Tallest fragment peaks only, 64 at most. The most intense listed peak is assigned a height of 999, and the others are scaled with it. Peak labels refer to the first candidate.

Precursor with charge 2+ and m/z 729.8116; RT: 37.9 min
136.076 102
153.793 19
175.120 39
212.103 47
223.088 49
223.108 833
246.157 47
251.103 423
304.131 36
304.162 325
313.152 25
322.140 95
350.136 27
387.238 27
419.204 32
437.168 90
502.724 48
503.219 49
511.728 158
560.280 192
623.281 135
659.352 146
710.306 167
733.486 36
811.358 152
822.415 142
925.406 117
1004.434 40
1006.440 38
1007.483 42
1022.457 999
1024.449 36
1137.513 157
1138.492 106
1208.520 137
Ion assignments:
- y9, 1022.457
- a2, 223.108
- b2, 251.103
- y2, 304.162
- y6, 710.306
- y9(2+), 511.728
- y7, 811.358
- y11, 1208.520
- y5, 623.281
- y8, 925.406
- immonium Y, 136.076
- b3, 322.140
- b4, 437.168
- y9-NH3(2+), 503.219
- y9-H2O(2+), 502.724
- int PN, 212.103
- y1, 175.120
- b3-H2O, 304.131
- int YAD, 350.136
- int PNT, 313.152
Putative peptide: SYADPNTSGFDER (99%)
Modifications: none; Chemical formula: C61H87N17O25; Theoretical neutral mass: 1457.6059 Da; Precursor error: +1.9 ppm; Explained intensity: 78%; Bond coverage: 9 of 12; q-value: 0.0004; Measured neutral mass: 1457.609 Da; Residues the ladder does not order: S1-Y2, G9-D11

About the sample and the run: Protein cleavage by trypsin. Fragmentation was carried out by HCD, with Q Exactive as the instrument.